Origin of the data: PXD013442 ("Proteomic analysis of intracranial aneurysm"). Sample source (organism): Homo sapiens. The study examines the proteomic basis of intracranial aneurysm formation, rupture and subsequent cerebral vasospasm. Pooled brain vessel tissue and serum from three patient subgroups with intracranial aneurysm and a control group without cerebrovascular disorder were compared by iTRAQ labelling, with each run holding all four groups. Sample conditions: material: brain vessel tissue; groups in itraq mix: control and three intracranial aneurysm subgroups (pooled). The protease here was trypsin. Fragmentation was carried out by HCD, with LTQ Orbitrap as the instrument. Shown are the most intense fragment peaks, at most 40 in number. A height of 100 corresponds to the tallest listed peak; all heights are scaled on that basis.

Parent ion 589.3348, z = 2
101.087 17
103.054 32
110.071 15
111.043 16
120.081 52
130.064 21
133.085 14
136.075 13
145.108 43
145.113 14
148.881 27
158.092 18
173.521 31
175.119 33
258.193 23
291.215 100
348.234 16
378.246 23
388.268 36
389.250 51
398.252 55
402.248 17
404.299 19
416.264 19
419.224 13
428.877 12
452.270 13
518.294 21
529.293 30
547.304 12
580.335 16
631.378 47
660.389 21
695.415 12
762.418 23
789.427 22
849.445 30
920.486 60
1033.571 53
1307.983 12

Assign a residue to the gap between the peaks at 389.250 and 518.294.
The residue mass of glutamate (E) is 129.043, which matches the gap of 129.044.

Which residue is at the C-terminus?
Residue: arginine (R).

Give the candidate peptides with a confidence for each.
- [iTRAQ4plex]-LASMLETLR: 90%

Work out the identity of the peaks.
m/z 920.486: y8
m/z 398.252: b3-H2O
m/z 389.250: y3
m/z 631.378: y5
m/z 145.108: cleaved tag
m/z 388.268: a3
m/z 175.119: y1
m/z 849.445: y7
m/z 529.293: b4-H2O
m/z 258.193: b1
m/z 762.418: y6
m/z 789.427: b6
m/z 660.389: b5
m/z 518.294: y4
m/z 416.264: b3
m/z 158.092: y1-NH3
m/z 580.335: prec-H2O++
m/z 547.304: b4

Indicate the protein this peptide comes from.
Caveolae-associated protein 3 (CAVIN3, Q969G5), residues 32 to 40.